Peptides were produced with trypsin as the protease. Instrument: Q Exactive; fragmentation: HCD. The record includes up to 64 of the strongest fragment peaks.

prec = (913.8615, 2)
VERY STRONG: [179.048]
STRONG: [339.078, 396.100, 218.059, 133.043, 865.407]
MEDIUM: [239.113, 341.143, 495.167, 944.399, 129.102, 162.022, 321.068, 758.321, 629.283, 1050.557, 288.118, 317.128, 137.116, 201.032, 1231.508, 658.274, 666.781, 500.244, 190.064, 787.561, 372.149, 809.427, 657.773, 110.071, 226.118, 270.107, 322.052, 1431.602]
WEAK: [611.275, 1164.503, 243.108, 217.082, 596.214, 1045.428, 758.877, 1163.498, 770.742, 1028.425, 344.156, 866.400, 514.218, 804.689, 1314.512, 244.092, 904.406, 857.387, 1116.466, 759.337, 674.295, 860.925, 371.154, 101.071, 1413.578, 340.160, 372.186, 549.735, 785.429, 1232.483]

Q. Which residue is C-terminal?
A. Cysteine, i.e. C.

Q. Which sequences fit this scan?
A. AGNEKEEGETADTVGC(+57.02)C(+57.02), 99%

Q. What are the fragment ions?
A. 179.048 y1; 339.078 y2; 396.100 y3; 218.059 internal GC(+57.02); 133.043 immonium C(cam); 495.167 y4; 944.399 b9; 321.068 y2-H2O; 758.321 b7; 629.283 b6; 288.118 internal GET; 317.128 internal VGC(+57.02); 1231.508 b12; 658.274 b13-NH3^2; 666.781 b13^2; 500.244 b5; 190.064 internal GC(+57.02)-CO; 372.149 b4; 657.773 b13-H2O^2; 270.107 internal GET-H2O; 1431.602 b14; 611.275 b6-H2O; 243.108 b3; 217.082 internal DT; 596.214 y5; 1045.428 b10; 1028.425 b10-NH3; 344.156 a4; 514.218 b10-H2O^2; 244.092 internal NE; 1116.466 b11; 101.071 a2; 372.186 internal NEK; 549.735 b11-H2O^2

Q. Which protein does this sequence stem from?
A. DNA topoisomerase 1 (TOP1, P11387), residues 489 to 505.

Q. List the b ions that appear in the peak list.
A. b3, b4, b5, b6, b7, b9, b10, b11, b12, b13 and b14.